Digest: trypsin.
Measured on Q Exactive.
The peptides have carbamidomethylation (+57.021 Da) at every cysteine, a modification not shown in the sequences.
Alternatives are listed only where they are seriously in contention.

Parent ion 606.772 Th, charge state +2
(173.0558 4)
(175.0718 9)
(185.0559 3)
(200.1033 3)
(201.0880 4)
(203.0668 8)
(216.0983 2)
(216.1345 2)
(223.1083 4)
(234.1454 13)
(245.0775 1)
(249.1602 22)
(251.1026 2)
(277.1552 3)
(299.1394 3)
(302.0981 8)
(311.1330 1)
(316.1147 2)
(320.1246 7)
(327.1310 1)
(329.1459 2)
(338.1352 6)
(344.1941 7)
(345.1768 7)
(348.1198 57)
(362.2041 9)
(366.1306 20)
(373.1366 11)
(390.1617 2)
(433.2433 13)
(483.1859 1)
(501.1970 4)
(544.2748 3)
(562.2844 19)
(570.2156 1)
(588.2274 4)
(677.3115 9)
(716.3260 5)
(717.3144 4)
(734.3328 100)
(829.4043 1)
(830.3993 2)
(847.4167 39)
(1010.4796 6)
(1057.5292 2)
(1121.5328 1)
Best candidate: DSYIGDEAQSK [confident, 99%]
Mods: none | Elemental formula: C50H77N13O22 | Calculated mass: 1211.5306 Da | Explained intensity: 93% | Backbone bonds with an ion: 8 of 10 | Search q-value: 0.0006
Peak labels: y7 (734.3328), b3-H2O (348.1198), y8 (847.4167), int YI-CO (249.1602), b3 (366.1306), y5 (562.2844), y2 (234.1454), y4 (433.2433), int GDEA (373.1366), y6 (677.3115), a2 (175.0718), y3 (362.2041), b2 (203.0668), int GDE (302.0981), y3-NH3 (345.1768), y3-H2O (344.1941), y9 (1010.4796), a3 (338.1352), y7-H2O (716.3260), int SY-CO (223.1083), int GD (173.0558), int EA (201.0880), y5-H2O (544.2748), b2-H2O (185.0559), int YI (277.1552), int AQ (200.1033), int SY (251.1026), int DEA (316.1147), int EAQ (329.1459), int QS (216.0983), y2-H2O (216.1345), int EAQ-H2O (311.1330), int DE (245.0775), y8-H2O (829.4043)